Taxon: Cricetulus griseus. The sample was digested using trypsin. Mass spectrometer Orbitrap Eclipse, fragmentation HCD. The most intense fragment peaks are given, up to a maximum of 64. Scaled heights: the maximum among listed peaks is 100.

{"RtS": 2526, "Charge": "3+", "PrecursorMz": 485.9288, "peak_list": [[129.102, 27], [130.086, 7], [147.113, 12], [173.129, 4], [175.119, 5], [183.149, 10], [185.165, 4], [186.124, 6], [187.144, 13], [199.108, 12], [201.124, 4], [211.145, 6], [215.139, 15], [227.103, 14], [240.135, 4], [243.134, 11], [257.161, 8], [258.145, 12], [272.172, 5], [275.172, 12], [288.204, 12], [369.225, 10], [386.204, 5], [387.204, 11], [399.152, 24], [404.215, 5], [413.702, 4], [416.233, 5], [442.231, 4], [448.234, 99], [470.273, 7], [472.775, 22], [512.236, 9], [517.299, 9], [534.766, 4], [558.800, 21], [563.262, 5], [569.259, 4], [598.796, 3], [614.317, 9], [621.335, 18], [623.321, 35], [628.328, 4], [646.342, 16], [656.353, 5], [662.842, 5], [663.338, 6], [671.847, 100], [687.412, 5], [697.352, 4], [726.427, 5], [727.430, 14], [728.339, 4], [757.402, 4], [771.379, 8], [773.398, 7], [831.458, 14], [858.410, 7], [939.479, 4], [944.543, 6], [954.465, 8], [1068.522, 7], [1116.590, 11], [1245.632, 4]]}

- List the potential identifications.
  LPEGDLGKEIEQK
Assignment confidence: almost certain
Other possibilities: none

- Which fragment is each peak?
  m/z 147.113: y1+
m/z 275.172: y2+
m/z 404.215: y3+
m/z 517.299: y4+
m/z 646.342: y5+
m/z 831.458: y7+
m/z 416.233: y7++
m/z 944.543: y8+
m/z 472.775: y8++
m/z 1116.590: y10+
m/z 558.800: y10++
m/z 1245.632: y11+
m/z 623.321: y11++
m/z 671.847: y12++
m/z 448.234: y12+++
m/z 211.145: b2+
m/z 512.236: b5+
m/z 939.479: b9+
m/z 129.102: y1-H2O+
m/z 130.086: y1-NH3+
m/z 257.161: y2-H2O+
m/z 258.145: y2-NH3+
m/z 386.204: y3-H2O+
m/z 628.328: y5-H2O+
m/z 614.317: y11-H2O++
m/z 662.842: y12-H2O++
m/z 663.338: y12-NH3++
m/z 183.149: a2+
m/z 186.124: internal-GK
m/z 199.108: internal-PE-CO
m/z 215.139: internal-EI-CO
m/z 227.103: internal-PE
m/z 243.134: internal-EI
m/z 399.152: internal-PEGD
m/z 569.259: internal-PEGDLG